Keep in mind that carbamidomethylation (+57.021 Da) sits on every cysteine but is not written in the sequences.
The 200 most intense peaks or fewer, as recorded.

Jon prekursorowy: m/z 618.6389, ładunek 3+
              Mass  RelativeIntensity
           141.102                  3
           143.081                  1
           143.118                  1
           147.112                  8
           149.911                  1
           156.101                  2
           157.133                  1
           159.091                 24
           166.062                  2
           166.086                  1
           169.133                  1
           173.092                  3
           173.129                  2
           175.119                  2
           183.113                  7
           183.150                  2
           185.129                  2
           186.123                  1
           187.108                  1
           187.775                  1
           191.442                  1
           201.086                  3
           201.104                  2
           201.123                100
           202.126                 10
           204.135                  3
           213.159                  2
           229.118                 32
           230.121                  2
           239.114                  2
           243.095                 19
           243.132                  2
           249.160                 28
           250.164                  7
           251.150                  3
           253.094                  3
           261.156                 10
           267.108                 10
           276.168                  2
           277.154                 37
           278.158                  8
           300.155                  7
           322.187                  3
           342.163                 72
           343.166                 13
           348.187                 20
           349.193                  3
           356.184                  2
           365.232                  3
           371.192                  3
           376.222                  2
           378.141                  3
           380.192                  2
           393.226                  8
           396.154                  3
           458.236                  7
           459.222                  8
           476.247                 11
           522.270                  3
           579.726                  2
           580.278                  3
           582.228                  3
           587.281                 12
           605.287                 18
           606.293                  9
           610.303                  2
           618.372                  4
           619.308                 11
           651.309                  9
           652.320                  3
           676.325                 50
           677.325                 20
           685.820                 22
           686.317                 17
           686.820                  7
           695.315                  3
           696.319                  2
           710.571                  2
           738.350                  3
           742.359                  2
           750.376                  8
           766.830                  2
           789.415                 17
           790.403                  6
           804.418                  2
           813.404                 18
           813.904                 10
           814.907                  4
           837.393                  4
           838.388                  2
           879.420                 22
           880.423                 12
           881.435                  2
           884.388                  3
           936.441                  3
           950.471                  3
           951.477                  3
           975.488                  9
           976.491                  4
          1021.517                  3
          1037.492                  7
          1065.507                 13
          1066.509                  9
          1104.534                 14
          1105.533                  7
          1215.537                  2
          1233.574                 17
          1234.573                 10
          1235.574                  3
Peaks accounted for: y1 147.112 | y2 204.135 | y3 261.156 | y4 348.187 | y5 476.247 | y6 605.287 | y7 676.325 | y8 789.415 | y9 975.488 | y10 1104.534 | y11 1233.574 | y12^2 685.820 | y13^2 742.359 | y15^2 813.404 | b2 229.118 | b3 300.155 | b4 371.192 | b7 750.376 | b8 879.420 | b9 1065.507 | y2-H2O 186.123 | y2-NH3 187.108 | y4-NH3^2 166.086 | y5-H2O 458.236 | y5-NH3 459.222 | y6-H2O 587.281 | a2 201.123 | AA internal 143.081 | LA-CO internal 157.133 | AE-CO internal 173.092 | LA internal 185.129 | AE internal 201.086 | HE-CO internal 239.114 | IH internal 251.150 | HE internal 267.108 | AIH internal 322.187 | HEE-H2O internal 378.141 | IHE internal 380.192 | AAIH internal 393.226 | HEE internal 396.154 | HEEW internal 582.228 | immonium W 159.091 | a2+i 202.126 | b2+i 230.121 | y4+i 349.193 | y6+i 606.293 | y7+i 677.325 | y12^2+i 686.317 | y12^2+2i 686.820 | y15^2+i 813.904 | b8+i 880.423 | y9+i 976.491 | b9+i 1066.509 | y10+i 1105.533 | y11+i 1234.573 | y11+2i 1235.574
Call: DLAAIHEEWLAEQSGGK
Estimated probability: 99%
PTMs: none | Monoisotopic mass: 1852.8955 Da | Precursor mass error: -0.4 ppm | Explained intensity: 66% | Cleavages seen: 15 of 16 | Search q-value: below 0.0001 | Source protein: Putative fibronectin/fibrinogen-binding protein (Bd1021, Q6MP44) | Location: 158-174 | Organism: Bdellovibrio bacteriovorus | Neutral mass: 1852.895 Da

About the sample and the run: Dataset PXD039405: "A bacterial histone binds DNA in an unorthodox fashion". Sample details: organism: Bdellovibrio bacteriovorus; material: cells; extract: whole cell extract; method: Q Exactive, HCD, 120 min gradient. The sample was digested using trypsin. Fragmentation: HCD.